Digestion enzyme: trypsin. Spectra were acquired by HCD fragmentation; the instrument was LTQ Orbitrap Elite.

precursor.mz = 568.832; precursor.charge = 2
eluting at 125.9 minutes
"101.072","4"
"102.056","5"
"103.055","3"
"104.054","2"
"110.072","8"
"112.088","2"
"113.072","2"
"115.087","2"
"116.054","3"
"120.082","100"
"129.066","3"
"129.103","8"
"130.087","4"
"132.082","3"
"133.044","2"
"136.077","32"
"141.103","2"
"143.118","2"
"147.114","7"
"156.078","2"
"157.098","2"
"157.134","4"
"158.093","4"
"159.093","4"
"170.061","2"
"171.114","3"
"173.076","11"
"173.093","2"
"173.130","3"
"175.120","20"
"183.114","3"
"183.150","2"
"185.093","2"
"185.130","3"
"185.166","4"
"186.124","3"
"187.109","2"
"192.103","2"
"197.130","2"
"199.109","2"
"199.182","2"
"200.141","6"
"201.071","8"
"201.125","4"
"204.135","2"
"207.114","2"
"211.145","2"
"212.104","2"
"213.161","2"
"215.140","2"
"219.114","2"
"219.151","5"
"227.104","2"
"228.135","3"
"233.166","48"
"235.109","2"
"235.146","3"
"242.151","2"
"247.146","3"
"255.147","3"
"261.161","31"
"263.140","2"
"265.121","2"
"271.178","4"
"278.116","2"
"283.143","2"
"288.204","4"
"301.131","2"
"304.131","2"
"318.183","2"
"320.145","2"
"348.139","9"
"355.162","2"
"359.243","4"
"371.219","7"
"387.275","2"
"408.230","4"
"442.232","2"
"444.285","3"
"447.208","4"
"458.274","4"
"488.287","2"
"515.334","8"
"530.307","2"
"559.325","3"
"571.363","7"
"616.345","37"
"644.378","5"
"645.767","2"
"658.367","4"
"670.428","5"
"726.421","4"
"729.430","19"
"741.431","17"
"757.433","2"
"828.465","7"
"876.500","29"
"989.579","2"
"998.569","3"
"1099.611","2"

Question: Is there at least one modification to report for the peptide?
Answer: None.

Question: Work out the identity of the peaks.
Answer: y1 at 175.120 | y2 at 288.204 | y3 at 359.243 | y4 at 488.287 | y5 at 559.325 | y6 at 616.345 | y7 at 729.430 | y8 at 876.500 | y9 at 989.579 | b2 at 261.161 | b3 at 408.230 | y1-NH3 at 158.093 | y2-NH3 at 271.178 | a2 at 233.166 | internal-GA-CO at 101.072 | internal-GA at 129.066 | internal-LG-CO at 143.118 | internal-AL-CO at 157.134 | internal-LG at 171.114 | internal-AL at 185.130 | internal-LGA at 242.151 | internal-FLG at 318.183 | immonium E at 102.056 | immonium R-NH3 at 112.088 | immonium F at 120.082

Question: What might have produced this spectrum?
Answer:
1. FLFLGAEALR 99%